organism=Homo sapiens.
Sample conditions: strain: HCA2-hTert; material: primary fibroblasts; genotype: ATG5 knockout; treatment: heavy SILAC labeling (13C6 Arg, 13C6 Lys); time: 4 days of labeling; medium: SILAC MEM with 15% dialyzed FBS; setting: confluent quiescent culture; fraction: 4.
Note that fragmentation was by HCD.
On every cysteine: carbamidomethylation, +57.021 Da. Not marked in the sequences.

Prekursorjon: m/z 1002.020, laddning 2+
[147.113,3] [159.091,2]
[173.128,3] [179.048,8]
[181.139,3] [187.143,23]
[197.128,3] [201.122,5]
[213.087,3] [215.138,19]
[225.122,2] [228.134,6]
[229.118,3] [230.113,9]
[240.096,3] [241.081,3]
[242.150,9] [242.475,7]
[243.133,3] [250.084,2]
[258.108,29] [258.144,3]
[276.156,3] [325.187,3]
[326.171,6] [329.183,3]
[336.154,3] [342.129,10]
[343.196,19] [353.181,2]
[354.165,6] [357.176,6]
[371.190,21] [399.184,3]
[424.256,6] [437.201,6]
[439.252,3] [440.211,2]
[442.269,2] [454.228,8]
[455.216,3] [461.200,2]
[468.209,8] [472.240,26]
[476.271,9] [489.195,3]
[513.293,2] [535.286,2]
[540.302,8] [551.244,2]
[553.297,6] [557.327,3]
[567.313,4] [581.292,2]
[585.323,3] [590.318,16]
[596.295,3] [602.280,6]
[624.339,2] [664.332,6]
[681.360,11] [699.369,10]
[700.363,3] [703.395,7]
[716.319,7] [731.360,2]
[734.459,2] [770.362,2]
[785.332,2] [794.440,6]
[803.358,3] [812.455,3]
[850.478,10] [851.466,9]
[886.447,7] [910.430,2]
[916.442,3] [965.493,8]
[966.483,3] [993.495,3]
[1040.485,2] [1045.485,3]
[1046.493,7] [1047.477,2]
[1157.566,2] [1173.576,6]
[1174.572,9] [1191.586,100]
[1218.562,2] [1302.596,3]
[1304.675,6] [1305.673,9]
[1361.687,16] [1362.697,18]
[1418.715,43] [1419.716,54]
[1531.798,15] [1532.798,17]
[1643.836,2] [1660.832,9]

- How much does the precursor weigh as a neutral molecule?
  Using (m/z − 1.00728) × 2, the mass is 2002.025 Da.

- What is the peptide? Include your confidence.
  - TLQELGGLPEDFLNSLEK | very high

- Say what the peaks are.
  y10 = 1191.586 | y13 M+1 = 1419.716 | y13 = 1418.715 | internal QE = 258.108 | b4 = 472.240 | a2 = 187.143 | internal LQE = 371.190 | b3 = 343.196 | b2 = 215.138 | y12 M+1 = 1362.697 | y14 M+1 = 1532.798 | y12 = 1361.687 | y5 = 590.318 | y14 = 1531.798 | y12++ = 681.360 | y7 = 850.478 | internal PED = 342.129 | b7 = 699.369 | y4 = 476.271 | internal LQ = 242.150 | y15 = 1660.832 | y11 M+1 = 1305.673 | internal QE-CO = 230.113 | y10-NH3 = 1174.572 | y8 = 965.493 | b4-H2O = 454.228 | y16-NH3++ = 886.447 | y6 = 703.395 | b3-NH3 = 326.171 | internal PEDFL = 602.280 | y11 = 1304.675 | b8-H2O = 794.440 | internal ELGG = 357.176 | internal LN = 228.134 | y10-H2O = 1173.576 | internal SL = 201.122 | b5-H2O = 567.313 | internal EL = 243.133 | internal PEDF = 489.195 | a5 = 557.327 | b8 = 812.455 | p-NH3++ = 993.495 | internal SL-CO = 173.128 | b5 = 585.323 | b2-H2O = 197.128 | b4-NH3 = 455.216 | y2 = 276.156 | internal QE-H2O = 240.096 | y1 = 147.113 | y10++ = 596.295 | y2-H2O = 258.144 | b3-H2O = 325.187 | y15-NH3 = 1643.836 | b6-H2O = 624.339 | internal EL-H2O = 225.122 | internal LQE-H2O = 353.181